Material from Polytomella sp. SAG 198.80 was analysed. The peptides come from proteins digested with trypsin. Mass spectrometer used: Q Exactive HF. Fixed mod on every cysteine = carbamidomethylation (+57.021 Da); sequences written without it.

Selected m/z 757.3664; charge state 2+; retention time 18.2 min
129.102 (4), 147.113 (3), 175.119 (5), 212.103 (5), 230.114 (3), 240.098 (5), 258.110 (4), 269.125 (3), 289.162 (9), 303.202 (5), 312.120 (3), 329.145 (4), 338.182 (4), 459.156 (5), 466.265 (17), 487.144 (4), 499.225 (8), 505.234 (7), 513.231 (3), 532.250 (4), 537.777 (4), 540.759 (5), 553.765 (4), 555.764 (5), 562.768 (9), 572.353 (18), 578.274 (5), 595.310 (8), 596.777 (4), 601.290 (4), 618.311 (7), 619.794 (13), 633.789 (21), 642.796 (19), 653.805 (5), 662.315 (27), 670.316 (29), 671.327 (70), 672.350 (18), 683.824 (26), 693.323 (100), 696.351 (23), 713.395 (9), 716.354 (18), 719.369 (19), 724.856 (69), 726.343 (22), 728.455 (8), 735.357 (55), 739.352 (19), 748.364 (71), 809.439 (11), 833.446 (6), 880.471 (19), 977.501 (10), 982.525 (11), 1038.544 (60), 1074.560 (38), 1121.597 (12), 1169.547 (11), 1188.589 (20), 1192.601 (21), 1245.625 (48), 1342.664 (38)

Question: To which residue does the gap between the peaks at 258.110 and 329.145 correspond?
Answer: gap=71.035; residue=alanine (A); residue mass=71.037

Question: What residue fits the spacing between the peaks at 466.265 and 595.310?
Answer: gap=129.045; residue=glutamate (E); residue mass=129.043

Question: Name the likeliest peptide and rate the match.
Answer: QEAM(ox)GTALTEYGVK (prob. 99%)

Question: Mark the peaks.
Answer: 129.102 [y1-H2O], 147.113 [y1], 230.114 [a2], 240.098 [b2-H2O], 258.110 [b2], 303.202 [y3], 312.120 [b3-NH3], 329.145 [b3], 459.156 [b4-NH3], 466.265 [y4], 578.274 [y5-NH3], 595.310 [y5], 696.351 [y6], 748.364 [precursor-H2O++], 809.439 [y7], 880.471 [y8], 1038.544 [y10]